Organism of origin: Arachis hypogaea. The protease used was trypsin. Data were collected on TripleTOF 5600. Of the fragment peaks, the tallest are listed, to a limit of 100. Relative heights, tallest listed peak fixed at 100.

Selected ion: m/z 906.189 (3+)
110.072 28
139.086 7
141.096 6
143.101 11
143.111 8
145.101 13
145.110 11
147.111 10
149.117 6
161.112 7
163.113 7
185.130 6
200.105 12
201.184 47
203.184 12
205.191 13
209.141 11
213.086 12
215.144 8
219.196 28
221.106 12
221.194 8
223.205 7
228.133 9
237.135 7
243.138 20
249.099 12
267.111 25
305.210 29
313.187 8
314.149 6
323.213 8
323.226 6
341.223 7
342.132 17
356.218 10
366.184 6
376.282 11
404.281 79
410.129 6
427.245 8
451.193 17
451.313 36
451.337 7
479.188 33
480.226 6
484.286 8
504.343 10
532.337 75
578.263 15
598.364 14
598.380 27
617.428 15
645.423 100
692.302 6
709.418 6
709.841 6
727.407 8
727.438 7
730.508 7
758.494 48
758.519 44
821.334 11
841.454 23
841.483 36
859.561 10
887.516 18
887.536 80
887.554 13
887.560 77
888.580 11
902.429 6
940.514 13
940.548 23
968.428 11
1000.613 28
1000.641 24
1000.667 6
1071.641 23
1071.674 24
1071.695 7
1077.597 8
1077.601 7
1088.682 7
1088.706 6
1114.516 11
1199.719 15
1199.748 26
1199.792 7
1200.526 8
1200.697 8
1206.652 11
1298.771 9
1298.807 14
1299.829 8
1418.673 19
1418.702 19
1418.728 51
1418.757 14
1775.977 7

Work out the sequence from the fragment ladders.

Precursor m/z 906.189 at 3+ works out to 2715.545 Da neutral mass.

The y ladder begins at 19.018 (water plus a proton) and is read from the C-terminus:
y1 451.313: +432.295 = K(+304.21)
y2 598.380: +147.067 = F
y3 727.438: +129.058 = E
y4 841.483: +114.045 = N
y5 940.548: +99.065 = V
y6 1077.601: +137.053 = H
y7 1206.652: +129.051 = E
y9 1418.728: +212.076 = perhaps D + P (order unknown)
Subtracting the last y ion from MH+: 1297.82 = a gap that this step does not resolve

b ladder from the N-terminus, baseline proton = 1.007:
b1 404.281: +403.274 = V with the terminal +304.21
b2 532.337: +128.056 = Q
b3 645.423: +113.086 = L/I
b4 758.519: +113.096 = L/I
b5 887.554: +129.035 = E
b6 1000.641: +113.087 = L/I
b7 1071.674: +71.033 = A
b8 1199.719: +128.045 = Q
b9 1298.807: +99.088 = V

The steps fix (+304.21)-VQLLELAQV<gap 212.076>EHVNEFK(+304.21), where a mass stands for residues that they leave open. L is written for L/I.

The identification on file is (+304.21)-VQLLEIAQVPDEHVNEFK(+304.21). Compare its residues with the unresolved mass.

212.076 Da is PD, whose residues add up to 212.080.
The peptide's calculated mass is 2715.506 Da.

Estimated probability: 99%
Matched peaks: y1 at 451.313; y2 at 598.380; y3 at 727.438; y4 at 841.483; y5 at 940.548; y6 at 1077.601; y7 at 1206.652; y9 at 1418.728; b1 at 404.281; b2 at 532.337; b3 at 645.423; b4 at 758.519; b5 at 887.554; b6 at 1000.641; b7 at 1071.674; b8 at 1199.719; b9 at 1298.807; y3-H2O at 709.418; a1 at 376.282; a2 at 504.343; a3 at 617.428; a5 at 859.561; internal-IAQ at 313.187; internal-PDE at 342.132; internal-LLE at 356.218; internal-PDEH at 479.188; internal-PDEHV at 578.263; internal-PDEHVN at 692.302; H immonium at 110.072